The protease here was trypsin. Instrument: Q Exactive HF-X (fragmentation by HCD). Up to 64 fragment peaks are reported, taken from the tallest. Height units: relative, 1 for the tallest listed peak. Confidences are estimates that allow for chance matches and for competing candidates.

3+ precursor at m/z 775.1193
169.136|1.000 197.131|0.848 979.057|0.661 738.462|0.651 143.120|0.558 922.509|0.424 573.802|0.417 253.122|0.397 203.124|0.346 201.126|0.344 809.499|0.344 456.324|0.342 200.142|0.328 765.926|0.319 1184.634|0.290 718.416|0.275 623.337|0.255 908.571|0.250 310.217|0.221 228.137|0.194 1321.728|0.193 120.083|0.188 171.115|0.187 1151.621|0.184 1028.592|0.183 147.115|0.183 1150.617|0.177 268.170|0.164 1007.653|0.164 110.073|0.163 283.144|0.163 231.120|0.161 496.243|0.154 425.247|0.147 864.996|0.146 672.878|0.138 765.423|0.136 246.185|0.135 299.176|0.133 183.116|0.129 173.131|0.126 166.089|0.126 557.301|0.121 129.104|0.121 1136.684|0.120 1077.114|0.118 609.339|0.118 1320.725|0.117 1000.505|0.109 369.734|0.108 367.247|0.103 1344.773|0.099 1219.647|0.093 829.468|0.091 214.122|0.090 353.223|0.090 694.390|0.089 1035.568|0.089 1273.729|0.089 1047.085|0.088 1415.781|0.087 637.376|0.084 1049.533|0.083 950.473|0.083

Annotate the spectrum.
147.115 → y1 +K
246.185 → y2 +V
456.324 → y4 +PL
738.462 → y7 +PGQ
369.734 → y7^2
809.499 → y8 +A
908.571 → y9 +V
1136.684 → y11 +EV
637.376 → y12^2 +H
1344.773 → y13 +A
864.996 → y17^2
922.509 → y18^2 +D
979.057 → y19^2 +I
1028.592 → y20^2 +V
1077.114 → y21^2 +P
718.416 → y21^3
171.115 → b2 +GL
268.170 → b3 +P
1415.781 → b14
129.104 → y1-18
143.120 → a2
283.144 → internal PGQ
310.217 → internal LPV
425.247 → internal PVID
110.073 → imm(H)

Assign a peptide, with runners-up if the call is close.
* GLPVIDADVVAHEVVAPGQPLVK: 99%
Probable second peptide in the scan: QVAVDLDIVVEYGK/2 at m/z 774.43, with b2 228.137, b3 299.176, y6 694.390, y10 1150.617, y12 1320.725